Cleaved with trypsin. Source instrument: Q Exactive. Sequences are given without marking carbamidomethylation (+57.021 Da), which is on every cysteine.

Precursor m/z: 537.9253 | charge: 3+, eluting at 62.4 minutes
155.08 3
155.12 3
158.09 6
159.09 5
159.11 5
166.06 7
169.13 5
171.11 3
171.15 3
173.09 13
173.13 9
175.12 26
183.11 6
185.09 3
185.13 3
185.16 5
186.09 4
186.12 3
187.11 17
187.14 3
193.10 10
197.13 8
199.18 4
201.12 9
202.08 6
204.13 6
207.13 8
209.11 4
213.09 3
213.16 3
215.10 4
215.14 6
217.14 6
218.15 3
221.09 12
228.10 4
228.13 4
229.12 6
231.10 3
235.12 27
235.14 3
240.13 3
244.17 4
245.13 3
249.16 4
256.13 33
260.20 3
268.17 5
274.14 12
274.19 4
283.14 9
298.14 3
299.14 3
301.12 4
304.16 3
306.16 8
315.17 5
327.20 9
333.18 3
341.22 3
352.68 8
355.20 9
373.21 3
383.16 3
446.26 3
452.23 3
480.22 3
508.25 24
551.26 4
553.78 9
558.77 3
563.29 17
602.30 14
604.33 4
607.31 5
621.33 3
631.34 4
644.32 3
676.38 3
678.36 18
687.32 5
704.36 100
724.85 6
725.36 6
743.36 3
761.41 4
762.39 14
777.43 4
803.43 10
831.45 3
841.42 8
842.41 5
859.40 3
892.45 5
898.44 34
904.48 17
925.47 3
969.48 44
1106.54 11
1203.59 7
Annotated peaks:
175.12: y1 +R
304.16: y2 +E
508.25: y4 +GF
621.33: y5 +L
678.36: y6 +G
841.42: y7 +Y
898.44: y8 +G
969.48: y9 +A
1106.54: y10 +H
553.78: y10^2
1203.59: y11 +P
602.30: y11^2
724.85: y14^2 +GST
221.09: b2 +YG
158.09: y1-17
193.10: a2
228.13: GLG internal
725.36: y14^2+i
Shortlist:
1) YGSTPHAGYGLGFER, very high
Mods: none
Chemical formula: C73H102N20O22
Calculated mass: 1610.7478 Da
Bond coverage: 12 of 14